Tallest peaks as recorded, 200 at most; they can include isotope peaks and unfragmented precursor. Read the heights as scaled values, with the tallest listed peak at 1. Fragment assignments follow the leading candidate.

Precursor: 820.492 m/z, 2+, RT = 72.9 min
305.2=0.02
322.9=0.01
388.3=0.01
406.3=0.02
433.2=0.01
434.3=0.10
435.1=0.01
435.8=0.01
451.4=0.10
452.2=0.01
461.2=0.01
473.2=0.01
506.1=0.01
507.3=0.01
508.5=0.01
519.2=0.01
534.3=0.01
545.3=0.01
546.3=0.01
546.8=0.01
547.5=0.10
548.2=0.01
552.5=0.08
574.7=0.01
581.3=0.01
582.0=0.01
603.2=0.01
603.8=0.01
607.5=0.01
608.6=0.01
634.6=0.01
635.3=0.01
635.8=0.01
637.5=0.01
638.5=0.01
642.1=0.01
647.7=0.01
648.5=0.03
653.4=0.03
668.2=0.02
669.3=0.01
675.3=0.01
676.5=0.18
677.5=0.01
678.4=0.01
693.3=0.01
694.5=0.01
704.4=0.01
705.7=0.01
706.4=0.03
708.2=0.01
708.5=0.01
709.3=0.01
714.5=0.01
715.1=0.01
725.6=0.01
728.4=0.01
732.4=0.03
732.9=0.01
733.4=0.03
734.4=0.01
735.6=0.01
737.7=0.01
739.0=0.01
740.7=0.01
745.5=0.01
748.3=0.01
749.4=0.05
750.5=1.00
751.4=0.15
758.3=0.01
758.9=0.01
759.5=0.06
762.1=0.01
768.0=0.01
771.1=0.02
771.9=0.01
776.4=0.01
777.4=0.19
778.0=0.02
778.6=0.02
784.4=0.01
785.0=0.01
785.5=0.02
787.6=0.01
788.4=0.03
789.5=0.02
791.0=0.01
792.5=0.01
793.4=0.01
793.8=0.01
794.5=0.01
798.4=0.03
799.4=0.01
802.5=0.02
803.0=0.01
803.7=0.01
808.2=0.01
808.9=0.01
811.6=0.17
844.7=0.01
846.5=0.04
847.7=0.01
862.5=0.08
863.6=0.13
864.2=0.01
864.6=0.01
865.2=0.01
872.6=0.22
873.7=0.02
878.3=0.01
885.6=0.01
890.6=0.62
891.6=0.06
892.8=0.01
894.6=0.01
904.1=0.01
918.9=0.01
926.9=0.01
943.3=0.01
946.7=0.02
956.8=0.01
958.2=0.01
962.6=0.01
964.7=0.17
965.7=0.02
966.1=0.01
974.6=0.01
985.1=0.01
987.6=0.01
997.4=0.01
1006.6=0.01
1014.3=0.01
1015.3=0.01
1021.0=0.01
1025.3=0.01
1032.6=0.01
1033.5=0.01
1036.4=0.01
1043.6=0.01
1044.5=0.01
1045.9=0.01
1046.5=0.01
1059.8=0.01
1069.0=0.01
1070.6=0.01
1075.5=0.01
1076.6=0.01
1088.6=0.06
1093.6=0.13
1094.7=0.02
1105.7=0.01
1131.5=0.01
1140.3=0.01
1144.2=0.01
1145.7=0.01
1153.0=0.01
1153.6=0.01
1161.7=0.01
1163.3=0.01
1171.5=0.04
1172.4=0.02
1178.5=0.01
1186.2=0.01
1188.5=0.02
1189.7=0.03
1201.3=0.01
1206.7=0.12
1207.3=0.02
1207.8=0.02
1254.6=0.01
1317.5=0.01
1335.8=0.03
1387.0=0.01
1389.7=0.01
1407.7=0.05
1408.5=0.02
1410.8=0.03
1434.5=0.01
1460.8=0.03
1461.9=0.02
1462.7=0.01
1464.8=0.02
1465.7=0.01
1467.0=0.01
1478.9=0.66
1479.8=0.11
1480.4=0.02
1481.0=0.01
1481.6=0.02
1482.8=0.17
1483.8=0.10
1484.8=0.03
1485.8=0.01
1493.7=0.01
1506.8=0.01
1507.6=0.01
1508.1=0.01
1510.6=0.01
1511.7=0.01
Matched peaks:
451.4: y1
552.5: y2
653.4: y3
750.5: y4
863.6: y5
964.7: y6
1093.6: y7
1206.7: y8
434.3: b1
676.5: b3
777.4: b4
890.6: b5
1088.6: b7
732.4: y4-H2O
846.5: y5-NH3
759.5: b4-H2O
872.6: b5-H2O
648.5: a3
749.4: a4
862.5: a5
547.5: b2 or y7²⁺
811.6: parent-H2O²⁺
452.2: y1+i
677.5: b3+i
751.4: y4+i
873.7: b5-H2O+i
891.6: b5+i
965.7: y6+i
1094.7: y7+i
Best match: [TMTpro]-ELETLPTTK[TMTpro]
Estimated probability: 0.99
Lower-ranked matches: none
PTMs: a TMTpro tag on the N-terminus and a TMTpro tag on K9
Calculated mass: 1638.9689 Da
Explained intensity: 59%
Cleavages seen: 8 of 8
Observed mass: 1638.969 Da
Stretches of unproven order: none

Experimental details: Derived from Mus musculus. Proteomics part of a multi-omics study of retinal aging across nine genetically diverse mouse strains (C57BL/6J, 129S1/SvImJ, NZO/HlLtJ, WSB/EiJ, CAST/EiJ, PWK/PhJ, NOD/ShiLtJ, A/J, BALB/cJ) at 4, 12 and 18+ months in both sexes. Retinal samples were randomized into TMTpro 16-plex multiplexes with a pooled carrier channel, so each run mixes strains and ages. Conditions of this sample: material: retina; mixed conditions: nine mouse strains at 4, 12 and 18 months, both sexes, plus pooled carrier channel. Cleavage enzyme: trypsin. Instrument: Orbitrap Eclipse, CID. Fragment tolerance: 0.5 m/z.